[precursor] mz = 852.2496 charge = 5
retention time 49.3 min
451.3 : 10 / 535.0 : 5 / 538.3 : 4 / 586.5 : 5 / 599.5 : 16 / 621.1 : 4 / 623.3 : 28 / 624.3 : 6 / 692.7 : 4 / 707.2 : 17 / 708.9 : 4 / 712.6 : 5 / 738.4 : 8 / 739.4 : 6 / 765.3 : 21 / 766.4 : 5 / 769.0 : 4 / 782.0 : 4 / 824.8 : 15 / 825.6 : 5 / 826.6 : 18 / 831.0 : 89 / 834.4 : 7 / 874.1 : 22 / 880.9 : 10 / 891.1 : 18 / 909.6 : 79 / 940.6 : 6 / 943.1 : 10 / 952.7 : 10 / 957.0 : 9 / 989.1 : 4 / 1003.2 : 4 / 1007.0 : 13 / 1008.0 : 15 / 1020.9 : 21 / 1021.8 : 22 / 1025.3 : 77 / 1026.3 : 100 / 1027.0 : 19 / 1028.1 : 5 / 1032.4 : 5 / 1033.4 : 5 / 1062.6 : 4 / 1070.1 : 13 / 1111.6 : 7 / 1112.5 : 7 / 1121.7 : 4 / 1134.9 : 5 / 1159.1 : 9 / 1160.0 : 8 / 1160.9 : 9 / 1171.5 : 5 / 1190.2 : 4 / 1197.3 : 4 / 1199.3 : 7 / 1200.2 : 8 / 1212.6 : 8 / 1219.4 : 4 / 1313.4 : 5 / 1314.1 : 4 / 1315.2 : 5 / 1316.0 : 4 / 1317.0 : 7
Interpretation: (tmtpro)-ESEDK(tmtpro)PEIEDVGSDEEEEK(tmtpro)K(tmtpro)DGDK(tmtpro)
P(correct): 0.99
Could also be: none
Modified residues: a TMTpro tag on the N-terminus, a TMTpro tag on K5, a TMTpro tag on K19, a TMTpro tag on K20 and a TMTpro tag on K24
Formula: C150[13C]35H299N33[15N]10O68
Monoisotopic mass: 4256.2138 Da
Precursor error: -0.5 ppm
Matched intensity: 21%
Cleavages seen: 10 of 23
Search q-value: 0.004
Source protein: Heat shock protein HSP 90-alpha (HSP90AA1, P07900)
Position in protein: 251-274
Residues the ladder does not order: E1-D4, P6-D10, S13-D14, E17-K20, G22-D23
Explained peaks: 451.3 y_1, 623.3 y_3, 738.4 y_4, 1160.9 y_12(2+), 826.6 y_14(3+), 1020.9 y_19(3+), 765.3 b_4, 599.5 b_5(2+), 891.1 b_10(2+), 940.6 b_11(2+), 1070.1 b_14(2+), 1199.3 b_16(2+), 624.3 y_3 13C, 766.4 b_4 13C

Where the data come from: The sample was obtained from Homo sapiens. Recorded for this sample: material: retina (macular punch inferior to fovea); mixed in multiplex: post-mortem interval 12 h and 18 h, 7 donors; fraction: high pH fraction 21% acetonitrile. Digestion was done with trypsin. Which instrument and fragmentation? Orbitrap Eclipse and CID. Low-resolution MS/MS; allow 0.5 m/z on fragment masses.